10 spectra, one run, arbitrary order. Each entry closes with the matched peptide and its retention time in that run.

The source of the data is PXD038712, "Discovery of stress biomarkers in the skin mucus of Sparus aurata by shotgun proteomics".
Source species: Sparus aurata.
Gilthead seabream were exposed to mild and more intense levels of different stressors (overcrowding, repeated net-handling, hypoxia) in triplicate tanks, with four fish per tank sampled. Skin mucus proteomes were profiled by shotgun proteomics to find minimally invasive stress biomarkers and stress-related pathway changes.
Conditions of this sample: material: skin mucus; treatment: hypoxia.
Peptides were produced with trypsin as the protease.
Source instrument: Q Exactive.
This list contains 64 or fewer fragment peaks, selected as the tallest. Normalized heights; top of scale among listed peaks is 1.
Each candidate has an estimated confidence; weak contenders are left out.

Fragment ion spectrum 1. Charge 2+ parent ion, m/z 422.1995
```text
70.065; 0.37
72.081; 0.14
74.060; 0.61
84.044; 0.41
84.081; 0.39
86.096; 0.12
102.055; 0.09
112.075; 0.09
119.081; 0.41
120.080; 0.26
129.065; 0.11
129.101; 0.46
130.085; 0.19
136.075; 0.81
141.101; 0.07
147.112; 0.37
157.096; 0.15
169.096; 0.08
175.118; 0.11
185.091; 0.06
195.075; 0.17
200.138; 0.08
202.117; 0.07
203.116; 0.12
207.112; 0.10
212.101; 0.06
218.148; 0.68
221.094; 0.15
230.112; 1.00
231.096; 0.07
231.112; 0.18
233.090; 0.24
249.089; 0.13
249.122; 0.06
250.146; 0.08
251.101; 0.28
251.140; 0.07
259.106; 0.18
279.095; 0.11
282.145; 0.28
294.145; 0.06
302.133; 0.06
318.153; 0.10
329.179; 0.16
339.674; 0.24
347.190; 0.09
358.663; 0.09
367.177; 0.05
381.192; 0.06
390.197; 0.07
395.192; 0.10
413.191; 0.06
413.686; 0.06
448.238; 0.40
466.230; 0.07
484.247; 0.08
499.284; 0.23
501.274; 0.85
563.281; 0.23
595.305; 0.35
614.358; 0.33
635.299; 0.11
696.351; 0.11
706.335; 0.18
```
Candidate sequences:
1. M[Oxidation]TFTEAK (confident)
Annotated peaks: y2 at 218.148 | immonium T at 74.060 | y1-H2O at 129.101 | immonium E-H2O at 84.044 | y4 at 448.238 | immonium K-NH3 at 84.081 | y1 at 147.112 | y5 at 595.305 | immonium F at 120.080 | y6-H2O(2+) at 339.674 | y1-NH3 at 130.085 | y3-H2O at 329.179 | a2 at 221.094 | b2 at 249.089 | y6 at 696.351 | y3 at 347.190 | immonium E at 102.055 | y2-H2O at 200.138 | prec-CH4SO(2+) at 390.197 | b2-CH4SO at 185.091 | prec-NH3(2+) at 413.686 | int TEA at 302.133 | prec-H2O(2+) at 413.191
Retention time: 20.3 min

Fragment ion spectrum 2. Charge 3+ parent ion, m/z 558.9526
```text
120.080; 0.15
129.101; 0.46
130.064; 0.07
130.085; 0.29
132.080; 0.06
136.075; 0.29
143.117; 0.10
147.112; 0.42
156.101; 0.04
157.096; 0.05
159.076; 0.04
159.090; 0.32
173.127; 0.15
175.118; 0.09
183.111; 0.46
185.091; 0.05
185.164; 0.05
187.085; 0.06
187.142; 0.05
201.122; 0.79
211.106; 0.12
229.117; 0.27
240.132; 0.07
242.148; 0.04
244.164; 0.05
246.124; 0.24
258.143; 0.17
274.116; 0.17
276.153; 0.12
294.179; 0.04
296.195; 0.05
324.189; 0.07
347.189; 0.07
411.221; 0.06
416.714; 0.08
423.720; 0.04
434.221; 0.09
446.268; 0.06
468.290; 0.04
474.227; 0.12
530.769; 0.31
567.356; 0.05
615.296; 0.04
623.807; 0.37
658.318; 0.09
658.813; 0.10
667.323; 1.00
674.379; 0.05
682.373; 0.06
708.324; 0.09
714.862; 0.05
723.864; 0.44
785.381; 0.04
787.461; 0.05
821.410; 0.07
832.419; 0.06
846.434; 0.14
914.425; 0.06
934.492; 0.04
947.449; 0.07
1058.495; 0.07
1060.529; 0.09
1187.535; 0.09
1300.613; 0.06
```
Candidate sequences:
1. EVISWLDRNQSAEK (confident)
Annotated peaks: y11(2+) at 667.323 | a2 at 201.122 | y1-H2O at 129.101 | y12(2+) at 723.864 | y1 at 147.112 | y10(2+) at 623.807 | immonium W at 159.090 | y9(2+) at 530.769 | y1-NH3 at 130.085 | b2 at 229.117 | int SW-CO at 246.124 | y2-H2O at 258.143 | int SW at 274.116 | y2 at 276.153 | b2-H2O at 211.106 | y8(2+) at 474.227 | y11-NH3(2+) at 658.813 | y9 at 1060.529 | y4 at 434.221 | y7(2+) at 416.714 | y3 at 347.189 | b3-H2O at 324.189 | y8 at 947.449 | b4-H2O at 411.221 | y7 at 832.419 | y12-H2O(2+) at 714.862 | int SA at 159.076 | y10-NH3(2+) at 615.296
Retention time: 72.5 min

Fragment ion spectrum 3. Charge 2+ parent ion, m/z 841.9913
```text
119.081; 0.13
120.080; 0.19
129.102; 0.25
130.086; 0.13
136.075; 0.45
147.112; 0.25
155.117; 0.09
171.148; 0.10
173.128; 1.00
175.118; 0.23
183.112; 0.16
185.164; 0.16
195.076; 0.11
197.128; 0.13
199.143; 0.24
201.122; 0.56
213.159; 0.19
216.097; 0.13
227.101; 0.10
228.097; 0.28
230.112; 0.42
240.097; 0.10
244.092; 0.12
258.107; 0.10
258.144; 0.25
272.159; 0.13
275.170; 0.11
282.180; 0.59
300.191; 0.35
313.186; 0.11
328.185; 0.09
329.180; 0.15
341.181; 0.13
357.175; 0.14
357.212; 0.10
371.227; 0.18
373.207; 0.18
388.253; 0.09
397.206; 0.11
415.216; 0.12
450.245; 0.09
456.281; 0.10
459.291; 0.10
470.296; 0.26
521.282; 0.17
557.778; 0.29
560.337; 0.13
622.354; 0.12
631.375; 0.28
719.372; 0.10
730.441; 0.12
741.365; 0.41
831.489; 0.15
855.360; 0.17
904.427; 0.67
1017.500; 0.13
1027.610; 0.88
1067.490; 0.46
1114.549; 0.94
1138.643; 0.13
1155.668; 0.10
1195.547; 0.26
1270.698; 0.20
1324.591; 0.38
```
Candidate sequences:
1. LSVLDQPVTVATAIQK (confident)
Annotated peaks: a2 at 173.128 | y10 at 1027.610 | b3-H2O at 282.180 | b2 at 201.122 | b3 at 300.191 | y6 at 631.375 | y1-H2O at 129.102 | y2-NH3 at 258.144 | y1 at 147.112 | y12 at 1270.698 | int TVAT at 373.207 | y3-NH3 at 371.227 | b2-H2O at 183.112 | y8 at 831.489 | int LDQ at 357.175 | y5 at 560.337 | y1-NH3 at 130.086 | int TVA at 272.159 | y11-NH3 at 1138.643 | y7 at 730.441 | int SVLD at 415.216 | y2 at 275.170 | int AIQ at 313.186 | int ATAI at 357.212 | y4 at 459.291 | y11 at 1155.668 | int VLD at 328.185 | y3 at 388.253
Retention time: 109.7 min

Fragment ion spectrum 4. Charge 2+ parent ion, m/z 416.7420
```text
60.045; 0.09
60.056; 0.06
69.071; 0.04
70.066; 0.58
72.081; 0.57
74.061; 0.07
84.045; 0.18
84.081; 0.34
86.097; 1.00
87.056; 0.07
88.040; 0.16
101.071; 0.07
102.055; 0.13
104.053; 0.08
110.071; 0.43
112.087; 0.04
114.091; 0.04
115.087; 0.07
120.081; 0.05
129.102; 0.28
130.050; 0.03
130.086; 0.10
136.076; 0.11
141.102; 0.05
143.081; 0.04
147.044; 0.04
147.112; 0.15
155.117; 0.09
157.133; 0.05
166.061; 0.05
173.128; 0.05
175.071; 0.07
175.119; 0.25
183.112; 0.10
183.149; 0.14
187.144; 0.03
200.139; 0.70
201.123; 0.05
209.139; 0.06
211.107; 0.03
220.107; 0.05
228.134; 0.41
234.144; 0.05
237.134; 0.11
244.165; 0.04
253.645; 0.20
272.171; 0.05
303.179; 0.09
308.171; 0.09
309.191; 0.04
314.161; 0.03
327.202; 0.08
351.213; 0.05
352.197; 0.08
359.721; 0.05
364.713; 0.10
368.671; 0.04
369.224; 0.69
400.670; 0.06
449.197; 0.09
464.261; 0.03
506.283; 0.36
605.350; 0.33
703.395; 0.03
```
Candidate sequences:
1. NIVHPPR (confident)
Annotated peaks: immonium L/I at 86.097 | a2 at 200.139 | y3 at 369.224 | immonium P at 70.066 | immonium V at 72.081 | immonium H at 110.071 | b2 at 228.134 | y4 at 506.283 | y5 at 605.350 | y1 at 175.119 | y4(2+) at 253.645 | int VH at 237.134 | y5(2+) at 303.179 | y3-NH3 at 352.197 | b3 at 327.202 | a1 at 87.056 | int VH-CO at 209.139 | y2 at 272.171 | y6(2+) at 359.721 | y3-H2O at 351.213 | b3-H2O at 309.191 | immonium R-NH3 at 112.087 | b4 at 464.261 | b2-NH3 at 211.107
Retention time: 23.9 min

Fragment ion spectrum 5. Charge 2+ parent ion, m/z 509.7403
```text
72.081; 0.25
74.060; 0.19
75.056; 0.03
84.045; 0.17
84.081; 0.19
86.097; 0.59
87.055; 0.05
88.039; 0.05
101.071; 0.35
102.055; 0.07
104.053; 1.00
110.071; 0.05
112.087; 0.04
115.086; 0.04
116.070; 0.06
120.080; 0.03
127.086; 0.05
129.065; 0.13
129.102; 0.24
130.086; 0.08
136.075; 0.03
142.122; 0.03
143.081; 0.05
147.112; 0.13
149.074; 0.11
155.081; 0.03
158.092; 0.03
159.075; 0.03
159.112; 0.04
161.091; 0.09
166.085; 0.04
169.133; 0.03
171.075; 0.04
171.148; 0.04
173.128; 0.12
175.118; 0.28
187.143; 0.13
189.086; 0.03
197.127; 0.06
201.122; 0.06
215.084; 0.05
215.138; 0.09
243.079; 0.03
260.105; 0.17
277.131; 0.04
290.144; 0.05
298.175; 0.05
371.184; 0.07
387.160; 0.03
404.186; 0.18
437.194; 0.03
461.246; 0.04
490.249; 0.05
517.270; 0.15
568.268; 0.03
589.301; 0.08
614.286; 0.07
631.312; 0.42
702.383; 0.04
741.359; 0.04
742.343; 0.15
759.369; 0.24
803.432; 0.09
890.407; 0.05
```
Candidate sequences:
1. GAMQNLNDR (confident)
Annotated peaks: immonium M at 104.053 | immonium L/I at 86.097 | y5 at 631.312 | a2 at 101.071 | y1 at 175.118 | y6 at 759.369 | y3 at 404.186 | b3 at 260.105 | immonium Q-NH3 at 84.045 | y6-NH3 at 742.343 | y4 at 517.270 | b2 at 129.065 | y5-NH3 at 614.286 | y6-H2O(2+) at 371.184 | y2 at 290.144 | immonium D at 88.039 | immonium N at 87.055 | y7 at 890.407 | y6-H2O at 741.359 | immonium R-NH3 at 112.087 | y7-NH3(2+) at 437.194 | y3-NH3 at 387.160 | y1-NH3 at 158.092
Retention time: 25.4 min

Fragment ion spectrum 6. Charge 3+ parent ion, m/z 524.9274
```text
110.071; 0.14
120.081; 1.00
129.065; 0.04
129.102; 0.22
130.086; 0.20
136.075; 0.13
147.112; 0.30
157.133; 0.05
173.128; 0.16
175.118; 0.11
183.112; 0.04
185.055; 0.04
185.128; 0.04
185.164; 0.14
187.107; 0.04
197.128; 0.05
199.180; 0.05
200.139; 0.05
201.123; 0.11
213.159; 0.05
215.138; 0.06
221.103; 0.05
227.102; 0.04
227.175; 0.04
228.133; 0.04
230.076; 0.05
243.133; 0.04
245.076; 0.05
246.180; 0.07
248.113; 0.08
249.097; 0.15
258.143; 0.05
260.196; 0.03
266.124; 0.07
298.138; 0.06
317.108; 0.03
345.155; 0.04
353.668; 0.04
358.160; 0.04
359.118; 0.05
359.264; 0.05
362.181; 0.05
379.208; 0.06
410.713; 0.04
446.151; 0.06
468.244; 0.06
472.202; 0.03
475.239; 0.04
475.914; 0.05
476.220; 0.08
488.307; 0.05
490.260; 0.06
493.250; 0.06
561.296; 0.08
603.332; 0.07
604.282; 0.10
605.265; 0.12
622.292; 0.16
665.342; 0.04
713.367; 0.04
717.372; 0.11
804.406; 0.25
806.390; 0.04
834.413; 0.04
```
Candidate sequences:
1. QHLNEFSNDELVK (confident)
Annotated peaks: immonium F at 120.081 | y1 at 147.112 | y7 at 804.406 | y1-H2O at 129.102 | y1-NH3 at 130.086 | b5 at 622.292 | b2-NH3 at 249.097 | int LV-CO at 185.164 | immonium H at 110.071 | b5-NH3 at 605.265 | y6 at 717.372 | b5-H2O at 604.282 | b4-NH3 at 476.220 | b2-H2O at 248.113 | y2 at 246.180 | y5 at 603.332 | b2 at 266.124 | int SNDE at 446.151 | b3 at 379.208 | int EL-CO at 215.138 | b4 at 493.250 | int LV at 213.159 | b3-NH3 at 362.181 | y3 at 359.264 | int ND at 230.076 | int LN-CO at 200.139 | int NDE at 359.118 | int DE at 245.076 | y4 at 488.307 | b4-H2O at 475.239 | int LN at 228.133 | int DEL at 358.160 | int EL at 243.133 | int SND at 317.108 | int NDEL at 472.202
Retention time: 62.7 min

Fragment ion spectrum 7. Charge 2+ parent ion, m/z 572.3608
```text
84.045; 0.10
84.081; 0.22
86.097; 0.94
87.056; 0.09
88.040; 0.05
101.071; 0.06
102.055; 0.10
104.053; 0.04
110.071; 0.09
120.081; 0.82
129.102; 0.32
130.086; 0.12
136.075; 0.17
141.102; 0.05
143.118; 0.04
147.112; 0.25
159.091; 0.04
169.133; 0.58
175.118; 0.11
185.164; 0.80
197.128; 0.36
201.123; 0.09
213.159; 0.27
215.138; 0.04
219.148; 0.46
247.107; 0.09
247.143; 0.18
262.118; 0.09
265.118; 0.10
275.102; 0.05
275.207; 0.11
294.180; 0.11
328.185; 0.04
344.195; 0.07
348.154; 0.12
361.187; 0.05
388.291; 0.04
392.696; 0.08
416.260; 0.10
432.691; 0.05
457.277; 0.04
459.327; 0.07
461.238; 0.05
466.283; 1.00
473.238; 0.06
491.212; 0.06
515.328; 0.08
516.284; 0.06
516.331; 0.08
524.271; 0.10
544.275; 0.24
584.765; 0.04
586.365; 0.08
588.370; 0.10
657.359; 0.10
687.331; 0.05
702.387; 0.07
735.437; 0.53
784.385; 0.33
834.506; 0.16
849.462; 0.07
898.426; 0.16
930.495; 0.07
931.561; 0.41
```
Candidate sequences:
1. VLPVFEAIKK (confident)
Annotated peaks: y8(2+) at 466.283 | immonium L/I at 86.097 | immonium F at 120.081 | a2 at 185.164 | int PV-CO at 169.133 | y6 at 735.437 | int VF-CO at 219.148 | y8 at 931.561 | int PV at 197.128 | y1-H2O at 129.102 | b2 at 213.159 | y1 at 147.112 | int PVFEA at 544.275 | immonium K-NH3 at 84.081 | int VF at 247.143 | y7 at 834.506 | int FEA at 348.154 | y1-NH3 at 130.086 | y2 at 275.207 | immonium E at 102.055 | y5 at 588.370 | immonium E-H2O at 84.045 | int PVFEAI at 657.359 | y4 at 459.327 | int PVF at 344.195 | int PVFE at 473.238 | int FEAI at 461.238 | y8-H2O(2+) at 457.277 | y3 at 388.291
Retention time: 87.7 min

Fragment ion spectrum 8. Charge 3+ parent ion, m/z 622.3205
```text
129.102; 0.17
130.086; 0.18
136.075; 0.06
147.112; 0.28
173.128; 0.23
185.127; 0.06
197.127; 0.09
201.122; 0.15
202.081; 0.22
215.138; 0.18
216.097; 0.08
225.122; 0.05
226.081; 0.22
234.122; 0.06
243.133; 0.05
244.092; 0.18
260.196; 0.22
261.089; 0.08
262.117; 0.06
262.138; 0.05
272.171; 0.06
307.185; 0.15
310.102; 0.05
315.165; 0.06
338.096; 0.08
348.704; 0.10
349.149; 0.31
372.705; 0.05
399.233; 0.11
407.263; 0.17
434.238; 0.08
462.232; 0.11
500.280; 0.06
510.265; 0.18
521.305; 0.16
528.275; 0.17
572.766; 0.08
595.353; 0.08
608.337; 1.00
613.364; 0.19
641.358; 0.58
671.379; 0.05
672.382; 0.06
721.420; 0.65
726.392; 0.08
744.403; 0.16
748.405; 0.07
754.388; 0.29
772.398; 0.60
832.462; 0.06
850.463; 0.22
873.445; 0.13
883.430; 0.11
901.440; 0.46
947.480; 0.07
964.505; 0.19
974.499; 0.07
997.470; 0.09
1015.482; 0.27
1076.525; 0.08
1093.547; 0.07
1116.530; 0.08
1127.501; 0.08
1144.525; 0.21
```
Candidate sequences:
1. ELRELMENELSNFLK (confident)
Annotated peaks: y5 at 608.337 | y6 at 721.420 | b6 at 772.398 | b5 at 641.358 | b7 at 901.440 | int SNF at 349.149 | b6-H2O at 754.388 | y1 at 147.112 | b8 at 1015.482 | int LS-CO at 173.128 | int EN-H2O at 226.081 | int SN at 202.081 | y2 at 260.196 | y7 at 850.463 | b9 at 1144.525 | y8 at 964.505 | a5 at 613.364 | a2 at 215.138 | y1-NH3 at 130.086 | b4-H2O at 510.265 | int EN at 244.092 | b4 at 528.275 | y3 at 407.263 | y1-H2O at 129.102 | y4 at 521.305 | a6 at 744.403 | int LS at 201.122 | a7 at 873.445 | int LSNF at 462.232 | b7-H2O at 883.430 | b3 at 399.233 | b8-H2O at 997.470 | y9-NH3 at 1076.525 | b9(2+) at 572.766 | a9 at 1116.530 | int EN-CO at 216.097 | int ME at 261.089 | b9-NH3 at 1127.501 | y8-NH3 at 947.480 | y9 at 1093.547 | int LSN at 315.165 | a4 at 500.280 | int NF-CO at 234.122 | int NF at 262.117 | b2 at 243.133 | b2-H2O at 225.122
Retention time: 146.1 min

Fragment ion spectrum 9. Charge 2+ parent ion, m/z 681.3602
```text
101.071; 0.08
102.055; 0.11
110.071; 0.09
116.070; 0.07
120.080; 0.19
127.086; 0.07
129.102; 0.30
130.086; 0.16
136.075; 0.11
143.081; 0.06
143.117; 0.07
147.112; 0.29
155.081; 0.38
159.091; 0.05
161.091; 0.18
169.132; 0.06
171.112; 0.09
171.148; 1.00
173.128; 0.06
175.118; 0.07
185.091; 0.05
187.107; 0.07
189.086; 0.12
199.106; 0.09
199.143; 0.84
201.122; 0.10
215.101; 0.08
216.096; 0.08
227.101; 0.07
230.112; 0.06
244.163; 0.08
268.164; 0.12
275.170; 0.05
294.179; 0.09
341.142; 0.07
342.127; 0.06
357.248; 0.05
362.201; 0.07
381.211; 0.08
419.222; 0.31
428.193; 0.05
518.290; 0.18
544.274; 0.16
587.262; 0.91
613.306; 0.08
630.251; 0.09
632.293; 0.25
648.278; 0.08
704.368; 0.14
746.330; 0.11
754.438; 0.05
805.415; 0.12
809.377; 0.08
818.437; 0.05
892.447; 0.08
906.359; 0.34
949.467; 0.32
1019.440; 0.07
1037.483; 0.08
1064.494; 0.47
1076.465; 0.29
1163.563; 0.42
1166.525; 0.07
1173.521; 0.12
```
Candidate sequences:
1. VVVDGSTWVGSGAK (probable)
Annotated peaks: a2 at 171.148 | b2 at 199.143 | y11 at 1064.494 | y12 at 1163.563 | y10 at 949.467 | y5 at 419.222 | y1-H2O at 129.102 | y1 at 147.112 | int ST-CO at 161.091 | y6 at 518.290 | y1-NH3 at 130.086 | y7 at 704.368 | y8 at 805.415 | int ST at 189.086 | y2-NH3 at 201.122 | int VD at 215.101 | int SGA at 216.096 | y9 at 892.447 | y4 at 362.201 | int VD-CO at 187.107 | immonium W at 159.091 | y3 at 275.170
Retention time: 64.6 min

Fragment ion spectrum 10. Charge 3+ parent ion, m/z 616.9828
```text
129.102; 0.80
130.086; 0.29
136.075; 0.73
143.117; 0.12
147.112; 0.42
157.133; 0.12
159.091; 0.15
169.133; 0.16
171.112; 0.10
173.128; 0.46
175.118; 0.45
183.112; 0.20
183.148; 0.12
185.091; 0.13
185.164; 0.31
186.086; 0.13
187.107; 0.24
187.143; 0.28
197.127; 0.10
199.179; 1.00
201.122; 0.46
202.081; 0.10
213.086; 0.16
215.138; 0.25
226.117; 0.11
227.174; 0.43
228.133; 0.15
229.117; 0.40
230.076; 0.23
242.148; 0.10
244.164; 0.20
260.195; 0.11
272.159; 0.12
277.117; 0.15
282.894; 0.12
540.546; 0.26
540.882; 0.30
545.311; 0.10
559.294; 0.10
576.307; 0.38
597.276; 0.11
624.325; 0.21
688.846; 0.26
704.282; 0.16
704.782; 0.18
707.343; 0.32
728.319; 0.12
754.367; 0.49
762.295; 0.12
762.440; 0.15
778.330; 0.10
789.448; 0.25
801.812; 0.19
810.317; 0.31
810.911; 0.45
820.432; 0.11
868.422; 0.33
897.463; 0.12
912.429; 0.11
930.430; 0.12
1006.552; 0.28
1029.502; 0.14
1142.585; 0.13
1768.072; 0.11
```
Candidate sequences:
1. LDIMEGRDVLMSLNSR (confident)
Annotated peaks: y13(2+) at 754.367 | a2 at 201.122 | y1 at 175.118 | y14(2+) at 810.911 | b2 at 229.117 | y5 at 576.307 | y15(2+) at 868.422 | y6 at 707.343 | y12(2+) at 688.846 | y11(2+) at 624.325 | b9 at 1029.502 | b10 at 1142.585 | b8 at 930.430 | y7 at 820.432 | b8-H2O at 912.429
Retention time: 128.1 min